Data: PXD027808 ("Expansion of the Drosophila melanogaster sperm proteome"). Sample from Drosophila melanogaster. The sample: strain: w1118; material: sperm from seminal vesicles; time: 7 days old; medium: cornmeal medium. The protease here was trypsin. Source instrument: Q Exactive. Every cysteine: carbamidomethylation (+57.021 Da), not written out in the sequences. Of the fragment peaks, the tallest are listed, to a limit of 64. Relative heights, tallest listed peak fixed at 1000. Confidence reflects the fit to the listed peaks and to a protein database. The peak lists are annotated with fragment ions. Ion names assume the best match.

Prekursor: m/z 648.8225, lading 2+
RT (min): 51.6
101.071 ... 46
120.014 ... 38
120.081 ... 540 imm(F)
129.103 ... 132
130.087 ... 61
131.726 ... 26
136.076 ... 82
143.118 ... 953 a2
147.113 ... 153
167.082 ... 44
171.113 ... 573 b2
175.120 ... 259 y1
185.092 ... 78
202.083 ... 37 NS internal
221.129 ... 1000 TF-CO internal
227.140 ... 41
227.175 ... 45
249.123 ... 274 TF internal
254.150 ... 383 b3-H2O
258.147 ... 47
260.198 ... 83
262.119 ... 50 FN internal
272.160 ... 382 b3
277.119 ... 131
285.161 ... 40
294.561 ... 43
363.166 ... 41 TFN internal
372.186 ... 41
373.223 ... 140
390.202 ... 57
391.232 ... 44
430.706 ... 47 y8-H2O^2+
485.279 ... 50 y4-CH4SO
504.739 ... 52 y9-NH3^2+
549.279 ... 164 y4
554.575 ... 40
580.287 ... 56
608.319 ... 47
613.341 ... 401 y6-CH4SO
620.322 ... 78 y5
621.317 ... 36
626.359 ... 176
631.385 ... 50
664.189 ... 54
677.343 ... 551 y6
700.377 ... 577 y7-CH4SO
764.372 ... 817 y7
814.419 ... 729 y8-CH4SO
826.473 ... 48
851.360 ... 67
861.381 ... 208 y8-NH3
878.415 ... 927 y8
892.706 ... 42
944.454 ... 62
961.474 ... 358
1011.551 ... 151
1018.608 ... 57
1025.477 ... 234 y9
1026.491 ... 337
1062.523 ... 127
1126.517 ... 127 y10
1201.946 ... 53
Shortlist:
* GITFNSGAM(+15.99)NLR [near certain, 99%]
Mods: oxidation on M9 | Elemental formula: C54H89N17O18S | Calculated mass: 1295.6292 Da | Mass error: +0.9 ppm | Backbone bonds with an ion: 8 of 11 | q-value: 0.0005 | Protein: Cytosol aminopeptidase (S-Lap4, Q95R35) | Position in protein: 283-294 | Protein's organism: Drosophila melanogaster | Neutral mass: 1295.630 Da | Residues whose order the peaks leave open: G1-I2, M9-L11